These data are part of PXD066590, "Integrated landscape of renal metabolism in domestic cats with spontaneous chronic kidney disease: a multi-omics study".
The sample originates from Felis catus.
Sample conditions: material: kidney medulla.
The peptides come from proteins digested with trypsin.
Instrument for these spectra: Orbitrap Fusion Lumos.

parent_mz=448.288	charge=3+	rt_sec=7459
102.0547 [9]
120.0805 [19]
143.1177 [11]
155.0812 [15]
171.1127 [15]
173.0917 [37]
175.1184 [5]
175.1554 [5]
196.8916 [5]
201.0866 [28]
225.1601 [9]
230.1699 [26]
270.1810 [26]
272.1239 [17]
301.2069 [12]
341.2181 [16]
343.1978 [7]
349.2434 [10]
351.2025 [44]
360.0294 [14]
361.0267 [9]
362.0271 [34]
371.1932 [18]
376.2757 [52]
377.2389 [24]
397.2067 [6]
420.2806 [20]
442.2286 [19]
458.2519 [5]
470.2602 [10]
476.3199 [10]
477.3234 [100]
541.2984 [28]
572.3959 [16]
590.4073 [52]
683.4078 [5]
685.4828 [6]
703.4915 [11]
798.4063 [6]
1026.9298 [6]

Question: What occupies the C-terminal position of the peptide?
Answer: Lysine [K].

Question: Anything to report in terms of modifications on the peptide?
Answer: Yes. Mods: a TMT 6/10/11-plex tag on K11.

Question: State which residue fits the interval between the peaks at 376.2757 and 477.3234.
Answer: Gap of 101.0477 observed, consistent with residue mass 101.0477 for threonine (T).

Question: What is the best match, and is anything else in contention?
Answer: AEAVVAVLLTK(tmt), probability 99%

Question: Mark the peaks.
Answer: 102.0547 is Imm-E, 143.1177 is internal AV-CO, 171.1127 is internal AV, 173.0917 is a2, 201.0866 is b2, 230.1699 is intact tag, 270.1810 is internal AVV, 272.1239 is b3, 341.2181 is internal AVVA, 343.1978 is a4, 371.1932 is b4, 376.2757 is y1, 470.2602 is b5, 477.3234 is y2, 541.2984 is b6, 572.3959 is y3-H2O, 590.4073 is y3, 685.4828 is y4-H2O, 703.4915 is y4

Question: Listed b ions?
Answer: b2, b3, b4, b5 and b6.

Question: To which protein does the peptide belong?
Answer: Fatty acid synthase (FASN, A0ABI7YDG3), residues 378 to 388.

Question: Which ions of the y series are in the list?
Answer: y1, y2, y3 and y4.

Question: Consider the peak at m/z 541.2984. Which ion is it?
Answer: For m/z 541.2984, the assignment is b6: the first 6 residues (AEAVVA), charge 1+.